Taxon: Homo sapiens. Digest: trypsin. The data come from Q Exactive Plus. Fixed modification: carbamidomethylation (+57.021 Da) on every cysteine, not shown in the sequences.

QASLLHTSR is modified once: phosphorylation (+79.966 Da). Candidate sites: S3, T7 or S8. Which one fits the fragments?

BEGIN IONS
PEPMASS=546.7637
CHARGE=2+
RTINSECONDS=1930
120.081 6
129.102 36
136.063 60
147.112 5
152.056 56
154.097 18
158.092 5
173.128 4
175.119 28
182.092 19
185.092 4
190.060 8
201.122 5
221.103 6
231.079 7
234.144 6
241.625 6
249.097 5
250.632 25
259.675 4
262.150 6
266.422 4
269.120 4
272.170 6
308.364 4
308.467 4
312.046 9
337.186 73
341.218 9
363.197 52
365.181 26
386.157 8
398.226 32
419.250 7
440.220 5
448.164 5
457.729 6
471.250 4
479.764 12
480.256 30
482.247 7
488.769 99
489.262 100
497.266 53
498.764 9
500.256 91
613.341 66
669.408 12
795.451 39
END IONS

The modification is placed on S3, which gives QAS[Phospho]LLHTSR. The fragment evidence, y3 at 363.197, y4 at 500.256 and y5 at 613.341, agrees with S3 but not with T7. y3 at 363.197, y4 at 500.256 and y5 at 613.341: consistent with S3, not with S8.

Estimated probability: 0.99
Fragment assignments: 158.092 y1-NH3, 175.119 y1, 182.092 b2-H2O, 241.625 y4-H2O++, 250.632 y4++, 262.150 y2, 269.120 b3-H3PO4, 363.197 y3, 398.226 y7-H3PO4++, 482.247 y4-H2O, 500.256 y4, 613.341 y5, 795.451 y7-H3PO4